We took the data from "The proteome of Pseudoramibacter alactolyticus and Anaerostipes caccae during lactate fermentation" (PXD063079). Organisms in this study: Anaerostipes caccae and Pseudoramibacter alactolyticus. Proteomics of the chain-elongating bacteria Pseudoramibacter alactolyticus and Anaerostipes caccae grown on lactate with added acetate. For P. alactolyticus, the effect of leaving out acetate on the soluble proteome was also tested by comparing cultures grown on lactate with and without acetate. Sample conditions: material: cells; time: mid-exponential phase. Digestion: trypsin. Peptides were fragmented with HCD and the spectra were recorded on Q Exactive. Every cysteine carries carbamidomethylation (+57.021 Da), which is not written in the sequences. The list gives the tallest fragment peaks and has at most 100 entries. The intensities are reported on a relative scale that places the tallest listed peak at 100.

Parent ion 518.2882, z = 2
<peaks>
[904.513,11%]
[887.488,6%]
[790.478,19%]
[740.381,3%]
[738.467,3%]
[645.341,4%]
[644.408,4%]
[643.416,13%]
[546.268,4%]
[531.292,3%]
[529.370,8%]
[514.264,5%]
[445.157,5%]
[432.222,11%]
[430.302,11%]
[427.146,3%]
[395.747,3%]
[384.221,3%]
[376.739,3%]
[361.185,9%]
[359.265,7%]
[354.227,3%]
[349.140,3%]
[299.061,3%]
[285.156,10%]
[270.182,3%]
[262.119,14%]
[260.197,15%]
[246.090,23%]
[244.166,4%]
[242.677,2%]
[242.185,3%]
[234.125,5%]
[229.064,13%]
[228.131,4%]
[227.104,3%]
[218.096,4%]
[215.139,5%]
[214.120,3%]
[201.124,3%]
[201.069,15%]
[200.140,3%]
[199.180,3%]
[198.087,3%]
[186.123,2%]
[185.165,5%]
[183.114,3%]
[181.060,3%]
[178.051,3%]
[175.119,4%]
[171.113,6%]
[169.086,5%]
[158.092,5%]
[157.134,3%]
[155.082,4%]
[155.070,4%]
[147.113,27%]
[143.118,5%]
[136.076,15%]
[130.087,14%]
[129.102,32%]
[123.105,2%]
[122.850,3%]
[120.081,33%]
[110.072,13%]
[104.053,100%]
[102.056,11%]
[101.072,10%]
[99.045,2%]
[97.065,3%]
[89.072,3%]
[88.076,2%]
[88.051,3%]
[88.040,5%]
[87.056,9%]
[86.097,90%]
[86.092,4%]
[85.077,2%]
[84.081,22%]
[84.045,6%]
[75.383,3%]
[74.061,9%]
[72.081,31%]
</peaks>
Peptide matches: {"MNFNVAVIK": "99%"}
Modified residues: none; Explained intensity: 71%; Bonds covered: 8 of 8; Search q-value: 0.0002; Protein: 3-isopropylmalate dehydrogenase (leuB, B0MCE2); Location: 1-9; Stretches of unproven order: none
Explained peaks:
| m/z | ion |
|---|---|
| 72.081 | immonium V |
| 84.081 | immonium K-NH3 |
| 86.097 | immonium L/I |
| 87.056 | immonium N |
| 104.053 | immonium M |
| 120.081 | immonium F |
| 129.102 | y1-H2O |
| 130.087 | y1-NH3 |
| 143.118 | int(VA-CO) |
| 147.113 | y1 |
| 171.113 | int(VA) |
| 186.123 | int(NV-CO) |
| 214.120 | int(NV) |
| 218.096 | a2 |
| 229.064 | b2-NH3 |
| 234.125 | int(NF-CO) |
| 242.185 | y2-H2O |
| 246.090 | b2 |
| 260.197 | y2 |
| 262.119 | int(NF) |
| 270.182 | int(VAV) |
| 285.156 | int(NVA) |
| 359.265 | y3 |
| 361.185 | int(FNV) |
| 384.221 | int(NVAV) |
| 395.747 | y7 2+ |
| 430.302 | y4 |
| 432.222 | int(FNVA) |
| 529.370 | y5 |
| 643.416 | y6 |
| 790.478 | y7 |
| 887.488 | y8-NH3 |
| 904.513 | y8 |